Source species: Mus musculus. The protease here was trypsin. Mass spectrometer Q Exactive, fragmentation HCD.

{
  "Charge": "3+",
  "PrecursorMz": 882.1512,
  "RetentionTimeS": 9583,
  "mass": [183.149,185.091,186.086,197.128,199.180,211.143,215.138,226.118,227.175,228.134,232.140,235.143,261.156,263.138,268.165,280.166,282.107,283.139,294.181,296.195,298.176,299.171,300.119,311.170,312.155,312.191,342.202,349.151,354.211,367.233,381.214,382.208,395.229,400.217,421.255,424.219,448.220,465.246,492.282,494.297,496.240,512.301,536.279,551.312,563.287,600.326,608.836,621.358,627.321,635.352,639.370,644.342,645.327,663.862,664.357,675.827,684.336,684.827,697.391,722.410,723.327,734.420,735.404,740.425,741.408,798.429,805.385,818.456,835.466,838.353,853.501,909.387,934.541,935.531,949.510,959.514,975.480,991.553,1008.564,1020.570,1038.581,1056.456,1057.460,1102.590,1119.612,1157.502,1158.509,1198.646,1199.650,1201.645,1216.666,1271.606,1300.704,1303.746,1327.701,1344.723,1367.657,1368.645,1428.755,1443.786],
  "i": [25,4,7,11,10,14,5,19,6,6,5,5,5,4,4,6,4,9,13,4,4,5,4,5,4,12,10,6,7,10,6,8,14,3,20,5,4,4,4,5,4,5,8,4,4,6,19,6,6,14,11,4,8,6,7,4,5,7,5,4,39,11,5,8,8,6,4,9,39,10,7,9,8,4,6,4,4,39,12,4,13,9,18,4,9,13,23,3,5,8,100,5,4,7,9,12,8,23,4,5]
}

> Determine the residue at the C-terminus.
Arginine (R)

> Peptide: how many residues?
The peptide is 24 residues long.

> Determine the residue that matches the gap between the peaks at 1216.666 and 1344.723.
Gap: 128.057 | Match: glutamine (Q) | Residue mass: 128.059

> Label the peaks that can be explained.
{"1216.666": "y11", "991.553": "y9", "835.466": "y7", "421.255": "y3", "226.118": "int(QP)", "608.836": "y11++", "635.352": "y5", "1038.581": "b10", "1344.723": "y12", "734.420": "y6", "197.128": "int(IT-H2O)", "639.370": "b6", "342.202": "b3", "199.180": "a2", "1327.701": "y12-NH3", "283.139": "int(PQG)", "1119.612": "y10", "1201.645": "b11", "382.208": "int(PQGV)", "536.279": "y4", "934.541": "y8", "853.501": "b8", "664.357": "y12-NH3++", "186.086": "int(GQ)", "349.151": "int(GQY)", "280.166": "int(PSI-H2O)", "227.175": "b2", "228.134": "int(VQ)", "621.358": "b6-H2O", "600.326": "y11-NH3++", "663.862": "y12-H2O++", "235.143": "int(YV-CO)", "1443.786": "y13", "299.171": "int(LGQ)", "1199.650": "y11-NH3", "215.138": "int(IT)", "1102.590": "y10-NH3", "448.220": "int(GQYV)", "300.119": "int(DPS)", "1300.704": "b12", "185.091": "int(PS)", "1020.570": "b10-H2O", "263.138": "int(YV)", "282.107": "int(DPS-H2O)", "298.176": "int(PSI)", "400.217": "int(TLGQ)", "1198.646": "y11-H2O"}

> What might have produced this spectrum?
LLDPSITLGQYVQPQGVTVVDFVR
Reliability: confident

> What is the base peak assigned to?
The peak at m/z 1216.666 belongs to y11, i.e. the last 11 residues (PQGVTVVDFVR), charge 1+.